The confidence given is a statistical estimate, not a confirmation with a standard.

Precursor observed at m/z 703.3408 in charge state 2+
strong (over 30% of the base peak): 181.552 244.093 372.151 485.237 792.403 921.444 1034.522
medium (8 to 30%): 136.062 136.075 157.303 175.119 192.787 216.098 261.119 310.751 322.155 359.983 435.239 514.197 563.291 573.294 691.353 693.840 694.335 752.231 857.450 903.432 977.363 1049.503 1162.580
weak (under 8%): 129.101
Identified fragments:
175.119 → y1
216.098 → a2
244.093 → b2
322.155 → y2
372.151 → b3
435.239 → y3
485.237 → b4
563.291 → y4
691.353 → y5
694.335 → precursor-H2O 2+
792.403 → y6
857.450 → y7-CH4SO
903.432 → y7-H2O
921.444 → y7
1034.522 → y8
1162.580 → y9
First choice: (cam)-ADQIETQQLM(ox)R
Estimated confidence: likely, 75%
Could also be: another sequence or form [long shot, 25%]
Precursor neutral mass: 1404.667 Da

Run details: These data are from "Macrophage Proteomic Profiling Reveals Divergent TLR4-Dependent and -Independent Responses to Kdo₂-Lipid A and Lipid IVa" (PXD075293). The sample was taken from Mus musculus. Immortalized mouse bone-marrow-derived macrophages were stimulated with hexa-acylated Kdo2-lipid A or tetra-acylated lipid IVa extracellularly, by transfection, or by Pam3CSK4 priming followed by transfection (non-canonical inflammasome stimulation), and profiled by label-free proteomics. These runs are a pilot comparing acyloxyacyl hydrolase (AOAH) knockout and wild-type macrophages under double stimulation with Kdo2-lipid A. Conditions of this sample: strain: immortalized bone-marrow-derived macrophages (iBMDM); material: cells; genotype: wild type; treatment: Pam3CSK4 priming then transfected Kdo2-lipid A (double stimulation); time: 6 h priming then 24 h transfection. Protein digestion was performed with trypsin. The mass spectrometer used was LTQ Orbitrap Elite, with HCD as the fragmentation method.